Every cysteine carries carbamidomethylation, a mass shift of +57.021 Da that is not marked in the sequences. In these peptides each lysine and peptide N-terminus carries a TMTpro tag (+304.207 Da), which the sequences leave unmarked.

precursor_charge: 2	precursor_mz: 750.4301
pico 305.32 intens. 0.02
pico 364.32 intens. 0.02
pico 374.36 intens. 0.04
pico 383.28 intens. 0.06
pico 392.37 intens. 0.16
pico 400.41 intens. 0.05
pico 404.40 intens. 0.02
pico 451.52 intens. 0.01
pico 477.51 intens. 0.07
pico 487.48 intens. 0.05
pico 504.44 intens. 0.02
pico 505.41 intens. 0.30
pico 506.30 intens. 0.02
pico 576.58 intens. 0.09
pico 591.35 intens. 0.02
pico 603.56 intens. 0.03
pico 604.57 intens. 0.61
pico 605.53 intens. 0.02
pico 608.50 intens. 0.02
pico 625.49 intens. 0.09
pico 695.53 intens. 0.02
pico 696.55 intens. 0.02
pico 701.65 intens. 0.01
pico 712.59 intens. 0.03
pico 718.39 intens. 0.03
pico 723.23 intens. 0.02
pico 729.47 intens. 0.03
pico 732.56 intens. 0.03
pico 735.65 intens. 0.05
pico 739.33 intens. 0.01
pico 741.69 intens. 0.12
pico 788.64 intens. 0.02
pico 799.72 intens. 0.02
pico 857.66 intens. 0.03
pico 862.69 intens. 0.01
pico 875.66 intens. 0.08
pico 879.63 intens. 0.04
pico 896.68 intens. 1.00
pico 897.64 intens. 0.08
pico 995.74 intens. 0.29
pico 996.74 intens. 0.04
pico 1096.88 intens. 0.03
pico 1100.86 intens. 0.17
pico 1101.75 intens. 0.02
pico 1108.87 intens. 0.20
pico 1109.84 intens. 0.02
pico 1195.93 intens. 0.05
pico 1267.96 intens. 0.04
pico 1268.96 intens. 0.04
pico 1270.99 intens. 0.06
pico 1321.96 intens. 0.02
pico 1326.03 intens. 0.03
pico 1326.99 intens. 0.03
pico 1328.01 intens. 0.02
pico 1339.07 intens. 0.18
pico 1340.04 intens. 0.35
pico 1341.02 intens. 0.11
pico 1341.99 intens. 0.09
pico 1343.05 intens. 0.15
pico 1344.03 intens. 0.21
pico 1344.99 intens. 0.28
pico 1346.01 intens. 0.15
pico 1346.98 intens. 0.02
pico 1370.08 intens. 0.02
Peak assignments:
896.68  y8
604.57  b3
505.41  b2
995.74  y9
1108.87  y10
1100.86  b8
392.37  b1
741.69  precursor-H2O²⁺
576.58  a3
625.49  y5
875.66  b6
897.64  y8+i
477.51  a2
383.28  y3-NH3
400.41  y3
487.48  b2-H2O
996.74  y9+i
879.63  y8-NH3
712.59  y6
857.66  b6-H2O
1326.03  b10
1326.99  b10+i
605.53  b3+i
608.50  y5-NH3
364.32  a1
1109.84  y10+i
1101.75  b8+i
506.30  b2+i
788.64  b5
701.65  b4
Rank 1: SIVPSSPQPQR (99%)
PTMs: only the fixed ones; Precursor error: +1.9 ppm; Backbone bonds with an ion: 8 of 10; Protein: Stromal interaction molecule 2 (STIM2, Q9P246); Protein positions: 518-528; Measured neutral mass: 1498.846 Da; Order not shown by the fragments: P7-Q8, P9-Q10

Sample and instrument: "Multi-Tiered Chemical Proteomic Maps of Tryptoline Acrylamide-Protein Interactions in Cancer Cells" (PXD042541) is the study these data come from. This one is from Homo sapiens. Recorded for this sample: strain: Ramos; material: cells. Protein digestion was performed with trypsin. MS2 fragmentation method: CID. The fragment scans are low resolution (about ±0.5 m/z).